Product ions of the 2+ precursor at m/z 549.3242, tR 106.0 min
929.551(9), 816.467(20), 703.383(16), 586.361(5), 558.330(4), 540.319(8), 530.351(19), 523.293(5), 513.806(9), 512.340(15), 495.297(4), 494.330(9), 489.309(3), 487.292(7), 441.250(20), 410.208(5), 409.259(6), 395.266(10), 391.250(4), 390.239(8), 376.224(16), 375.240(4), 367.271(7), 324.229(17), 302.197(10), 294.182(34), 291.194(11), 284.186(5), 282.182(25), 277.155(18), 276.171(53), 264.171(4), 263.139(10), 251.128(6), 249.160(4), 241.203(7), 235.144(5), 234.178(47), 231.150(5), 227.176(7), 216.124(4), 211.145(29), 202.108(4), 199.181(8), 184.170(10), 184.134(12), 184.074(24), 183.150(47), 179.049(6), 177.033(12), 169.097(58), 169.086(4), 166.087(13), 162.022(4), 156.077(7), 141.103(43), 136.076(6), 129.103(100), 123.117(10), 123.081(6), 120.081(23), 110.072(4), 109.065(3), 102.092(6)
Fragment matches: {"y(1)": 166.087, "y(2)": 294.182, "y(3)": 441.250, "y(4)": 540.319, "y(5)": 703.383, "y(6)": 816.467, "y(7)": 929.551, "y(8)++": 513.806, "b(2)": 169.097, "b(3)": 282.182, "b(4)": 395.266, "b(5)": 558.330, "y(2)-H2O": 276.171, "y(2)-NH3": 277.155, "y(4)-NH3": 523.293, "b(3)-H2O": 264.171, "a(2)": 141.103, "a(4)": 367.271, "PIL internal": 324.229, "VFK internal": 375.240, "LYV internal": 376.224, "ILY internal": 390.239, "YVF internal": 410.208, "PILY internal": 487.292, "ILYV internal": 489.309, "PILYV internal": 586.361, "imm F": 120.081, "imm Y": 136.076}
First choice: APILYVFKF
Match probability: 99%
PTMs: none | Formula: C58H84N10O11 | Precursor error: +1.6 ppm | Share of listed intensity explained: 49% | Bonds covered: 8 of 8 | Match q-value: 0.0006 | Taxon: Mus musculus | Observed mass: 1096.634 Da | Residues whose order the peaks leave open: none

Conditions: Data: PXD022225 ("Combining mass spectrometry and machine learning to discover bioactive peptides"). Origin (species): Mus musculus. Sample preparation did not include digestion with a protease. Ions fragmented via HCD.